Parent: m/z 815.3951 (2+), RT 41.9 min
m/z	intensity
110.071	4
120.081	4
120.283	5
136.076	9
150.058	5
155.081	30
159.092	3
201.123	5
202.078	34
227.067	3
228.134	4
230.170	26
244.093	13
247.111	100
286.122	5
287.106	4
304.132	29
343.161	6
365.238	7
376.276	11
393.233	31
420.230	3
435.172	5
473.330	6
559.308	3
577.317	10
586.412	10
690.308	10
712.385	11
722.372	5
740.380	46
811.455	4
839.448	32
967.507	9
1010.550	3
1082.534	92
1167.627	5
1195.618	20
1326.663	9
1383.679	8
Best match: (tmt)-YPSYVQDIMGPM [99%]
Modifications: a TMT 6/10/11-plex tag on the N-terminus; Calculated mass: 1628.7781 Da; Precursor mass error: -1.5 ppm; Explained intensity: 85%; Cleavages seen: 10 of 11; Protein match: Urocanate hydratase (hutU, A0AAD0YSD7); Protein positions: 423-434; Observed mass: 1628.776 Da; Peptide ends: one end was not made by the enzyme
Matched peaks:
ion	m/z
imm Y	136.076
y1	150.058
internal GP	155.081
internal VQ	228.134
cleaved tag	230.170
internal QD	244.093
y2	247.111
y3-H2O	286.122
y3	304.132
internal VQD	343.161
a1	365.238
b1	393.233
y4	435.172
b3-H2O	559.308
b3	577.317
internal PSYVQD	690.308
a4	712.385
b4-H2O	722.372
b4	740.380
a5	811.455
b5	839.448
b6	967.507
b7	1082.534
a8	1167.627
b8	1195.618
b9	1326.663
b10	1383.679

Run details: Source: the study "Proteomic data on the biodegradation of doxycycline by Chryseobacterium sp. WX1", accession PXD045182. Sample from Chryseobacterium sp. P567. Conditions of this sample: strain: WX1; material: cells; time: 24 h; medium: doxycycline degradation medium. The sample was digested using trypsin. Spectra were recorded on Orbitrap Exploris 480 using HCD fragmentation.